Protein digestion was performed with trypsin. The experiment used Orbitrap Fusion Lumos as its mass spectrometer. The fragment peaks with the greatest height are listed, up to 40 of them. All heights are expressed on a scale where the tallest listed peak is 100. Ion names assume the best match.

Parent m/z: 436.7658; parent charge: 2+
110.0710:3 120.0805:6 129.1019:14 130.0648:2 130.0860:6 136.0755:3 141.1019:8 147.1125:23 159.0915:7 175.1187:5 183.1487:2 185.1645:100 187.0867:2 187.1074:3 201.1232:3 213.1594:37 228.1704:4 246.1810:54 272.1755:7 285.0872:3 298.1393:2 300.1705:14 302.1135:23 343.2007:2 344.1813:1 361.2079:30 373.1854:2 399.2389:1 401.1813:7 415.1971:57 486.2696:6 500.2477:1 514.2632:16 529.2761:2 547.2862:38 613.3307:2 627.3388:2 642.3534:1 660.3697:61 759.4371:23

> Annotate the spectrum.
{"129.1019": "y1-18", "130.0860": "y1-17", "147.1125": "y1", "159.0915": "W immonium", "185.1645": "a2", "213.1594": "b2", "228.1704": "y2-18", "246.1810": "y2", "272.1755": "internal IW-28", "300.1705": "internal IW", "302.1135": "internal WD", "343.2007": "y3-18", "344.1813": "y3-17", "361.2079": "y3", "399.2389": "internal VIW", "401.1813": "internal WDV", "415.1971": "internal IWD", "514.2632": "internal VIWD", "529.2761": "y4-18", "547.2862": "y4", "642.3534": "y5-18", "660.3697": "y5", "759.4371": "y6"}

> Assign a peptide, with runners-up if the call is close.
LVIWDVK
Reliability: 0.99
Alternatives: -